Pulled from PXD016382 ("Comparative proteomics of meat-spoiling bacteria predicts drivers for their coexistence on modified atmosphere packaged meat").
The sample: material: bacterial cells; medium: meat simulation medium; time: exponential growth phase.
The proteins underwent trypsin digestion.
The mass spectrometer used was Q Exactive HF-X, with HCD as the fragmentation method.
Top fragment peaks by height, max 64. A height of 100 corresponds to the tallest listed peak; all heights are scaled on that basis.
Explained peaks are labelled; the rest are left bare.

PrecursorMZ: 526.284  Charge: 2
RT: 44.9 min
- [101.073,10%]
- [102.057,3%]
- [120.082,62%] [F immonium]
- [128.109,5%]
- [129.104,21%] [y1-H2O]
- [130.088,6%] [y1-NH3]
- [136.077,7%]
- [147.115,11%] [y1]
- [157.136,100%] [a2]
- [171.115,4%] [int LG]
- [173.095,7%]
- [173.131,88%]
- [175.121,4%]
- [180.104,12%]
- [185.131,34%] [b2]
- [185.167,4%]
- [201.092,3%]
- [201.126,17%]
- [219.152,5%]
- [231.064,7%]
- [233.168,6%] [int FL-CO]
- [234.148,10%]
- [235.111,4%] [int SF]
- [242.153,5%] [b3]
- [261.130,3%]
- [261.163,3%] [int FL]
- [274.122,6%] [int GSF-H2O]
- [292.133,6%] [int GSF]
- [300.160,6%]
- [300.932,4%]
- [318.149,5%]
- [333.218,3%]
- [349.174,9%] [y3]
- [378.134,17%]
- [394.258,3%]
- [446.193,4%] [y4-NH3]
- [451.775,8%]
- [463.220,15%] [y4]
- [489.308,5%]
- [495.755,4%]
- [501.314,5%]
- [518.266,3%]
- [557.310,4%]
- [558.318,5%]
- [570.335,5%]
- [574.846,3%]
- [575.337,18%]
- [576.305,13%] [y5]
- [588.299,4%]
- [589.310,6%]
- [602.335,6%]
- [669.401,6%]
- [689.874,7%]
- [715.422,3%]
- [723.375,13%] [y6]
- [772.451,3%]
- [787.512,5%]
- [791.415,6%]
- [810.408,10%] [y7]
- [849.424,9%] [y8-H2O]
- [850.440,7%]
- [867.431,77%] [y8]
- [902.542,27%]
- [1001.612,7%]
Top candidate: ALGSFLNSDK
Assignment confidence: good
Competing matches: none close
Chemical formula: C46H74N12O16
Calculated monoisotopic mass: 1050.5346 Da
Share of listed intensity explained: 53%
Cleavages seen: 7 of 9
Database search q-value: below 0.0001
Precursor neutral mass: 1050.553 Da
Order not shown by the fragments: A1-L2, S8-D9